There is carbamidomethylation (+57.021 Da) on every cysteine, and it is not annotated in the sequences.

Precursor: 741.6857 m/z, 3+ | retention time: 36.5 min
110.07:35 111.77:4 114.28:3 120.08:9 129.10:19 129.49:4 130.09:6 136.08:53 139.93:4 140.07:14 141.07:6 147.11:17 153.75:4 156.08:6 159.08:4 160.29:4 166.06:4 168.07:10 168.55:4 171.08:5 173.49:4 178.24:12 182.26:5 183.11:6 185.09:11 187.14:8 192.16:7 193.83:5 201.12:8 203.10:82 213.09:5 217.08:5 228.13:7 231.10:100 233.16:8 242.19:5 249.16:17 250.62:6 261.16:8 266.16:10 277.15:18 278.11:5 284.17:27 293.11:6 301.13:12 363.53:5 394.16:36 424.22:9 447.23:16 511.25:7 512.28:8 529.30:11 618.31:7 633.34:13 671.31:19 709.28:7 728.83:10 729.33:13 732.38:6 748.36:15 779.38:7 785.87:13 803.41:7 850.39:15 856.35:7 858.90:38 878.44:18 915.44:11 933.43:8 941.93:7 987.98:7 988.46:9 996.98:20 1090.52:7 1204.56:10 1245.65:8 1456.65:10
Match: TEYIFIDHNDNIDSVYHK
Chance of being right: 99%
Mods: none; Chemical formula: C100H143N25O33; Explained intensity: 70%; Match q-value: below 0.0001; Source protein: Endolytic murein transglycosylase (mltG, A0A2G8ICC4); Location: 42-59
Peak annotations:
147.11,y1
284.17,y2
447.23,y3
633.34,y5
748.36,y6
1090.52,y9
1204.56,y10
671.31,y11 2+
1456.65,y12
728.83,y12 2+
858.90,y14 2+
915.44,y15 2+
996.98,y16 2+
231.10,b2
394.16,b3
129.10,y1-H2O
130.09,y1-NH3
266.16,y2-H2O
850.39,y14-NH3 2+
987.98,y16-H2O 2+
988.46,y16-NH3 2+
213.09,b2-H2O
203.10,a2
228.13,NI internal
233.16,IF-CO internal
249.16,YI-CO internal
261.16,IF internal
277.15,YI internal
301.13,YH internal
424.22,YIF internal
110.07,imm(H)
120.08,imm(F)
136.08,imm(Y)
729.33,y12 2+ isotope

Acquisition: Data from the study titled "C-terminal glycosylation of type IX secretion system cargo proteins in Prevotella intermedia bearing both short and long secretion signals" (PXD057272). Source species: Prevotella intermedia ATCC 25611 = DSM 20706. Sample details: strain: ATCC 25611; medium: brain-heart infusion and tryptic soy broth with hemin, vitamin K and cysteine; time: 24 h growth. The proteins had been digested by trypsin. Mass spectrometer used: Orbitrap Fusion Lumos.